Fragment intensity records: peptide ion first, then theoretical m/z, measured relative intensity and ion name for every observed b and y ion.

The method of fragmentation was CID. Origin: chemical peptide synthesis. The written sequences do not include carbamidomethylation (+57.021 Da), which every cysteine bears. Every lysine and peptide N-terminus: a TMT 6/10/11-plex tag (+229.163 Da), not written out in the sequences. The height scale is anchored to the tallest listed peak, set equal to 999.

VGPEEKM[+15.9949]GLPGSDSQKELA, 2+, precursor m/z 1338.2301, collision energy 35
612.355 70 b4
689.440 60 y4
741.398 100 b5
817.498 30 y5
886.469 60 b13++
904.530 739 y6
929.985 20 b14++
968.035 40 y14++
1019.557 50 y7
1032.556 20 y15++
1097.077 10 y16++
1098.656 150 b6
1106.589 60 y8
1145.604 60 y17++
1163.611 50 y9
1172.643 110 b16++
1174.114 310 y18++
1237.164 320 b17++
1245.691 60 b7
1260.663 999 y10
1293.706 240 b18++
1302.713 60 b8
1373.747 40 y11
1415.797 350 b9
1430.769 120 y12
1512.850 10 b10
1569.871 10 b11
1577.804 30 y13
1656.903 10 b12
1771.930 300 b13
1935.062 40 y14
1987.021 10 b15

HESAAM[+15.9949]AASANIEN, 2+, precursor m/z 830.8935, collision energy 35
262.103 20 y2
472.229 70 b7++
489.230 10 y4
496.272 20 b2
507.747 110 b8++
551.263 90 b9++
560.267 60 y5
583.304 30 b3
586.782 40 b10++
643.803 350 b11++
647.299 80 y6
654.341 60 b4
700.346 999 b12++
718.337 70 y7
725.378 120 b5
764.867 739 b13++
789.374 110 y8
872.413 100 b6
936.409 10 y9
943.451 90 b7
1007.446 20 y10
1014.488 280 b8
1101.520 90 b9
1165.515 30 y12
1172.557 70 b10
1286.600 60 b11
1399.684 20 b12

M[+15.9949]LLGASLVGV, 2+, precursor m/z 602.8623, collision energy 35
274.176 182 y3
377.206 91 b1
474.292 272 y5
490.290 999 b2
545.329 182 y6
731.432 272 b5
818.464 182 b6
931.548 818 b7

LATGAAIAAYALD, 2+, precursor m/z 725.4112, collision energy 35
247.129 118 y2
318.166 118 y3
343.254 176 b1
414.291 118 b2
481.229 176 y4
515.339 118 b3
552.266 118 y5
572.361 352 b4
623.304 999 y6
643.398 294 b5
714.435 235 b6
807.425 118 y8
827.519 470 b7
878.462 59 y9
898.556 176 b8
935.483 59 y10
969.593 352 b9
1107.568 176 y12
1132.656 294 b10
1203.693 176 b11

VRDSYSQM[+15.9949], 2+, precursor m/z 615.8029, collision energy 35
381.144 67 y3
425.735 67 b5++
469.251 133 b6++
533.280 999 b7++
544.207 67 y4
600.367 799 b3
631.239 133 y5
937.494 133 b6
1065.553 133 b7